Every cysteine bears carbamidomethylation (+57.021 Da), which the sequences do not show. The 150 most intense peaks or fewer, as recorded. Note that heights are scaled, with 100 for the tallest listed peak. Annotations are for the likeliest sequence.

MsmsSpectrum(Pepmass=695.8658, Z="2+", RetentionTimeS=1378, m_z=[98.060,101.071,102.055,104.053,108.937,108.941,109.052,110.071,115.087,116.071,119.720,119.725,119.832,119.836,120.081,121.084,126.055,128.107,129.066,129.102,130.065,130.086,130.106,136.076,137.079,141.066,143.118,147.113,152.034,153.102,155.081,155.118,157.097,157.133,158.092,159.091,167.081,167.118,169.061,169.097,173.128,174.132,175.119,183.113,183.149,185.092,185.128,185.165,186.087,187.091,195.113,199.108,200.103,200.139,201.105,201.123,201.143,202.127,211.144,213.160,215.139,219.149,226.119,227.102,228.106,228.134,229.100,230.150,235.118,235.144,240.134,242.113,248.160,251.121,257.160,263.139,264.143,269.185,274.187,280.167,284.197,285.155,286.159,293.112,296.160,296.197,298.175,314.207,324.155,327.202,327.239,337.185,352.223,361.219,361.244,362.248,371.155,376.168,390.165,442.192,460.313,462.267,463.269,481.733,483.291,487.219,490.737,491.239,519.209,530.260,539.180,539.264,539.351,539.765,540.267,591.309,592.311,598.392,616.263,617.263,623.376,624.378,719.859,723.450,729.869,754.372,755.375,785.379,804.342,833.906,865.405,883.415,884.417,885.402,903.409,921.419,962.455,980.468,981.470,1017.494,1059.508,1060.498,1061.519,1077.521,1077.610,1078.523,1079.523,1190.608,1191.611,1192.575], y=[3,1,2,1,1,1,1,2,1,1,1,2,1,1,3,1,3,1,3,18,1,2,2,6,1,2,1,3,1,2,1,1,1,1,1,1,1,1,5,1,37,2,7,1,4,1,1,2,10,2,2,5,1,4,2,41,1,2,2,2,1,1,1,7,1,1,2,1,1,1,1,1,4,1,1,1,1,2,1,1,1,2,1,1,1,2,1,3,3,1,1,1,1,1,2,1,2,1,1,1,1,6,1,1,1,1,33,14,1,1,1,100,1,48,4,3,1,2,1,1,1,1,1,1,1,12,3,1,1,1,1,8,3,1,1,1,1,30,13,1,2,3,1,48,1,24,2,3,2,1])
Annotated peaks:
y(1)	175.119
y(2)	274.187
y(3)	361.219
y(4)	462.267
y(5)	591.309
y(6)	754.372
y(7)	883.415
y(8)	980.468
y(8)^2	490.737
y(9)	1077.521
y(9)^2	539.264
y(10)	1190.608
b(2)	201.123
b(3)	314.207
y(1)-NH3	158.092
y(2)-NH3	257.160
y(7)-H2O	865.405
y(8)-H2O	962.455
y(8)-H2O^2	481.733
y(9)-H2O	1059.508
y(9)-NH3	1060.498
y(9)-H2O^2	530.260
b(2)-H2O	183.113
b(3)-H2O	296.197
a(2)	173.128
PP-CO internal	167.118
IP-CO internal	183.149
PP internal	195.113
PE-CO internal	199.108
IP internal	211.144
PE internal	227.102
EY internal	293.112
PPE internal	324.155
PEY internal	390.165
PPEY internal	487.219
PEYE internal	519.209
PPEYE internal	616.263
E immonium	102.055
Y immonium	136.076
Y immonium isotope	137.079
a(2) isotope	174.132
b(2) isotope	202.127
PE internal isotope	228.106
y(4) isotope	463.269
y(8)^2 isotope	491.239
y(9)^2 isotope	539.765
y(9)^2 2nd isotope	540.267
y(5) isotope	592.311
PPEYE internal isotope	617.263
y(6) isotope	755.375
y(7) isotope	884.417
y(8) isotope	981.470
y(9) isotope	1078.523
y(9) 2nd isotope	1079.523
y(10) isotope	1191.611
Likeliest peptide: SIIPPEYETSVR
Certainty: 99%
Mass error: +2.2 ppm | From protein: Beta sliding clamp (Cthe_2372, A3DHZ5) | Protein's organism: Acetivibrio thermocellus
Looks chimeric with: GQVLAKPGSIKPHTYFEAQVYVLTK/4 at m/z 694.39, with y(1) 147.113, b(2) 186.087, y(2) 248.160, b(3) 285.155, y(3) 361.244, y(4) 460.313, y(5) 623.376

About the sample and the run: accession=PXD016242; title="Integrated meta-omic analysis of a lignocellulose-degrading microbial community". Protease used: trypsin. The spectra come from Q Exactive, and fragmentation was by HCD.